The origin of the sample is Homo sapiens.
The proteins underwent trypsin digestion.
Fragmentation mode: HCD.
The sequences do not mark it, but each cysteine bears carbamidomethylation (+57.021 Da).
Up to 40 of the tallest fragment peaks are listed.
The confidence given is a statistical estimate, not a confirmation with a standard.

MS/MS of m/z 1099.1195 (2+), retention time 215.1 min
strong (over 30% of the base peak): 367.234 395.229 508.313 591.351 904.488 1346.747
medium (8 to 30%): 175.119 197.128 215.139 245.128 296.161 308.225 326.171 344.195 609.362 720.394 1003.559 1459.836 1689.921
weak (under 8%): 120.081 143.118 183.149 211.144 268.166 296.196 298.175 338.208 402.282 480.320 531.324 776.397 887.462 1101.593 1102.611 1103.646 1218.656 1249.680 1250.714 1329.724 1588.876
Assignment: [Gln->pyro-Glu]-QLAVLTELPFVVPFEERVK (prob. 0.99)
Calculated mass: 2196.2194 Da; Error: +2.3 ppm; Explained intensity: 88%; Backbone bonds with an ion: 11 of 18; Protein: Ubiquitin-protein ligase E3C (UBE3C, Q15386); Protein positions: 682-700; Protein's organism: Homo sapiens; Precursor neutral mass: 2196.224 Da
Interpreted peaks: 1346.747 y11 | 395.229 b4 | 904.488 y7 | 367.234 a4 | 591.351 b6-H2O | 508.313 b5 | 720.394 b7-H2O | 1003.559 y8 | 1459.836 y12 | 296.161 b3 | 344.195 internal PFV | 609.362 b6 | 245.128 internal PF | 215.139 internal LT | 1689.921 y14 | 197.128 a2 | 531.324 y4 | 1588.876 y13 | 1329.724 y11-NH3 | 296.196 internal VVP | 887.462 y7-NH3 | 402.282 y3 | 183.149 internal LP-CO | 1249.680 y10 | 120.081 imm F | 268.166 a3 | 211.144 internal LP | 480.320 a5